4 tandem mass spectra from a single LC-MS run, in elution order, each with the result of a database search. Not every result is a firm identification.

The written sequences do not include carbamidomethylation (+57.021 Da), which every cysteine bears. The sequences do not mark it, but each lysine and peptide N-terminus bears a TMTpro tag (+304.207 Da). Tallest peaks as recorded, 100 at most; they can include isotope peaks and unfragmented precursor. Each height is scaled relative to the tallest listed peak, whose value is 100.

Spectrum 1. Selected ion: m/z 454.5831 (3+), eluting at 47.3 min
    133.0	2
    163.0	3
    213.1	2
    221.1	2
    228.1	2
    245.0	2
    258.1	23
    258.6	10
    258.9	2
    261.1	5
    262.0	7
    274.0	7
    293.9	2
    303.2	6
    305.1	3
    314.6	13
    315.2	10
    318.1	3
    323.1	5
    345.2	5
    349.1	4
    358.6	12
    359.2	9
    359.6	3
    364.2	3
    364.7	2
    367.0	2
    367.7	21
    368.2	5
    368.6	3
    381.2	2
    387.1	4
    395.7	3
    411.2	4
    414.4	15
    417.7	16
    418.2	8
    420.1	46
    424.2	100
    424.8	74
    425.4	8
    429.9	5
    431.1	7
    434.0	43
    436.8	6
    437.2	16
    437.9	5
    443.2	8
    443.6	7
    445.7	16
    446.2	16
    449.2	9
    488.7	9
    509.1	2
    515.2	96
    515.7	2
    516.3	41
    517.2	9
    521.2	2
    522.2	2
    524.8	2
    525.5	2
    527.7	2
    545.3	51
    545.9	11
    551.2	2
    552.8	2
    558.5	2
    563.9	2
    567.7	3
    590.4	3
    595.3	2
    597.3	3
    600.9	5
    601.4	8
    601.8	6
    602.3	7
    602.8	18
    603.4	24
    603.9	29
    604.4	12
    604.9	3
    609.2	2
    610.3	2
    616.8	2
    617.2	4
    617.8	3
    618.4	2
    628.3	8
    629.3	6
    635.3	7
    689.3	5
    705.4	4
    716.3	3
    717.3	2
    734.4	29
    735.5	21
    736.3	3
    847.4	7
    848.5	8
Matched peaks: y2 303.2; y3 418.2; y4 515.2; y4++ 258.1; y5 628.3; y5++ 314.6; b4 635.3; b5 734.4; b5++ 367.7; b6 847.4; b6++ 424.2
Suggested sequence: ADGSVIPDQR (prob. 75%)

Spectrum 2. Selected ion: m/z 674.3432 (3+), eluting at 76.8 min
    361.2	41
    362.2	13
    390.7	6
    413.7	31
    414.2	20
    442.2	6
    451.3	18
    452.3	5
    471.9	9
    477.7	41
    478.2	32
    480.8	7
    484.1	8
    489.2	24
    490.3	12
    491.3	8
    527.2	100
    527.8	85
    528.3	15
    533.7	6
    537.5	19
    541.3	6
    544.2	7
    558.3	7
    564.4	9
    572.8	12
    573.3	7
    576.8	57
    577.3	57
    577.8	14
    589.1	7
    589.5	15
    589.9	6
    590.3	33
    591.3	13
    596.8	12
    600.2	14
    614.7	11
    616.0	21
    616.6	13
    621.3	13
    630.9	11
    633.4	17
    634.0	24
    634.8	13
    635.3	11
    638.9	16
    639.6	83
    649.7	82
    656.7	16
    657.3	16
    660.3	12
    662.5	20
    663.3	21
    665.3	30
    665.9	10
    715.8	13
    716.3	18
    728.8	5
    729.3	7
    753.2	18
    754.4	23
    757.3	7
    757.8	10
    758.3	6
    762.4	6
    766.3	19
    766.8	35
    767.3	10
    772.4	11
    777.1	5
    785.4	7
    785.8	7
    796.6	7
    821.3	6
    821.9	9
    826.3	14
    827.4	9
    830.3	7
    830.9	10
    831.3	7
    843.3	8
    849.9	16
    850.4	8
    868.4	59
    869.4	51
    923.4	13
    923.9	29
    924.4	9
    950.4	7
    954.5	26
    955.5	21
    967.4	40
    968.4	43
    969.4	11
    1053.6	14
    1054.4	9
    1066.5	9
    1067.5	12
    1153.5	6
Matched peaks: y2 361.2; y3 489.2; y4 590.3; y5 753.2; y6 868.4; y7 967.4; y8 1066.5; y8++ 533.7; b4 663.3; b5 826.3; b6 954.5; b7 1053.6; b7++ 527.2; b8++ 577.3; b10++ 715.8; b11++ 766.8; b13++ 923.4; y4-NH3 573.3; y6-H2O 850.4; y7-NH3 950.4; y2 M+1 362.2; y4 M+1 591.3; b5 M+1 827.4; b7 M+1 1054.4
Suggested sequence: SVDGYQVVDYTQWR with an M+1 precursor (prob. 90%)
Monoisotopic mass: 2019.0022 Da
Order not shown by the fragments: S1-G4

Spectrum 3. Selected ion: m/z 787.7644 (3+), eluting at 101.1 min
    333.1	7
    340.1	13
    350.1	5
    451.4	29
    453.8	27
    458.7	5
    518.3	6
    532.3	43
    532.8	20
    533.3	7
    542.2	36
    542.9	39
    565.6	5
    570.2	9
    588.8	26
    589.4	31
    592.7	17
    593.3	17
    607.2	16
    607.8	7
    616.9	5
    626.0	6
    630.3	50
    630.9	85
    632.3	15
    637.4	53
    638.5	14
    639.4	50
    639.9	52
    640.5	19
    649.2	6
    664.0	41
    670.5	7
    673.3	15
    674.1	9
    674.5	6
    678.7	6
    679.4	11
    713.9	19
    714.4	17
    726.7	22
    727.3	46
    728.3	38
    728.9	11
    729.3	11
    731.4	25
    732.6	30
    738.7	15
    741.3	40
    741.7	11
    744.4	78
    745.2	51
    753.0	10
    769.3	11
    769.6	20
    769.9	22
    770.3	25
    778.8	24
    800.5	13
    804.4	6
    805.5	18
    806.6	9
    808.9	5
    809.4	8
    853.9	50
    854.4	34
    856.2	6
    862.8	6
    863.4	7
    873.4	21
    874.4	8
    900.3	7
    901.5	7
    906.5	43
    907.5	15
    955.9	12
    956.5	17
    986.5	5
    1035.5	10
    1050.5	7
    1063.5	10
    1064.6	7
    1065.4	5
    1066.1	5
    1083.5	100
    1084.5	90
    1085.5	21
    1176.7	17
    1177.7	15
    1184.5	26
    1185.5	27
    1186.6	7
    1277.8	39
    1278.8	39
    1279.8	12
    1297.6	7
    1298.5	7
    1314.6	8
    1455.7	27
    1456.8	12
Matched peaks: y1 451.4; y2 637.4; y4 809.4; y5 906.5; y5++ 453.8; y6 1035.5; y6++ 518.3; y9++ 713.9; b3 632.3; b5 804.4; b7 1050.5; b8++ 607.2; b9++ 664.0; b10 1455.7; b14++ 956.5; b13-H2O++ 853.9; y2 M+1 638.5; y5 M+1 907.5; b10 M+1 1456.8
Suggested sequence: DVITAMDYLEPTAWK (prob. 80%)

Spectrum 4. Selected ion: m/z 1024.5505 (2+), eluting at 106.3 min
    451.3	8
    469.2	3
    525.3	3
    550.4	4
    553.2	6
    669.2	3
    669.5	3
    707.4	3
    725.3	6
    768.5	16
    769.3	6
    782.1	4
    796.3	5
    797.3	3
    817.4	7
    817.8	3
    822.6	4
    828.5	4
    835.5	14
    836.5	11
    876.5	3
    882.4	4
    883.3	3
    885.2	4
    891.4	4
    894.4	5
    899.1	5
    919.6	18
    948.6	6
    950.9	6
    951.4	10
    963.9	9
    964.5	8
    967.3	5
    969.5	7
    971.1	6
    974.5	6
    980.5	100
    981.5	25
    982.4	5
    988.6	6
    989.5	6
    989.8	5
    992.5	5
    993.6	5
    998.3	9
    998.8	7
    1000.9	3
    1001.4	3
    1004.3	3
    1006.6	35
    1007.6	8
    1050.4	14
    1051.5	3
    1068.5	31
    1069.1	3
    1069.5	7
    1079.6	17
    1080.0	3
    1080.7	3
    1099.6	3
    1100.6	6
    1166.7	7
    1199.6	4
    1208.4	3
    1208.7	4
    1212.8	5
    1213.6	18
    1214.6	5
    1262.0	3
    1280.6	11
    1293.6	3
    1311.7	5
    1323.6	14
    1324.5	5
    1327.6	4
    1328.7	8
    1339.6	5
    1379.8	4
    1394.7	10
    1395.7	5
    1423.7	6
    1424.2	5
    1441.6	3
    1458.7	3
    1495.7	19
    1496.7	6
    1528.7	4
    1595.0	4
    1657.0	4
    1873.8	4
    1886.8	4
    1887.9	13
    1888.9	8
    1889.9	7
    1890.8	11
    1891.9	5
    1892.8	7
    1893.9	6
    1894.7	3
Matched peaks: none
Suggested sequence: no peptide assigned

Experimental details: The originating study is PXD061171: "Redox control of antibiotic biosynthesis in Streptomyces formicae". The sample was sourced from Streptomyces formicae. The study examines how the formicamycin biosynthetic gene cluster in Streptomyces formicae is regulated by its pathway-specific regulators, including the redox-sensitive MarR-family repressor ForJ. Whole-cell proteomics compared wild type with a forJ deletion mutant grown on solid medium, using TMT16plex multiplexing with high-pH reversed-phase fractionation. Experimental condition: material: whole-cell biomass; medium: SFM agar; time: 5 days growth. Protein digestion was performed with trypsin. The mass spectrometer used was Orbitrap Eclipse, with CID as the fragmentation method. Fragments were measured at unit resolution, so match them within 0.5 m/z.